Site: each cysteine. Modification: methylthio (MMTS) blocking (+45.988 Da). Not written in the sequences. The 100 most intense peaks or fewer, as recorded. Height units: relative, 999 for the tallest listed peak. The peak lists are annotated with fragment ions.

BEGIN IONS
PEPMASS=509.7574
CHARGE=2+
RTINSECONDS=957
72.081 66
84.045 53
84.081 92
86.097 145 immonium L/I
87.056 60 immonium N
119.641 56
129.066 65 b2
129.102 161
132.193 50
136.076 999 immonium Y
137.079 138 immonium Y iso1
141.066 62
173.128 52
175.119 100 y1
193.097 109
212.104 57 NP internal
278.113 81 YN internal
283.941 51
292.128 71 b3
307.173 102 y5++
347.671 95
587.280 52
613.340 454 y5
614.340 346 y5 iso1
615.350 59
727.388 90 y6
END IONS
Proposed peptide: AGYNPNLNR, 99%
Formula: C43H67N15O14
Calculated mass: 1017.4992 Da
Mass error: +1.0 ppm
Intensity explained: 74%
Cleavages seen: 4 of 8
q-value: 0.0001
Taxon: Diaphorina citri

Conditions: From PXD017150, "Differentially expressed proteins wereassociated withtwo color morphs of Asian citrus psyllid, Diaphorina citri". The sample was sourced from Diaphorina citri. Whole psyllids cryoground, TCA/acetone precipitation, urea/TEAB resuspension, DTT reduction, MMTS alkylation, trypsin digestion, MCX SPE cleanup; LC-MS/MS on a Q Exactive. Digest: trypsin. Instrument | Q Exactive.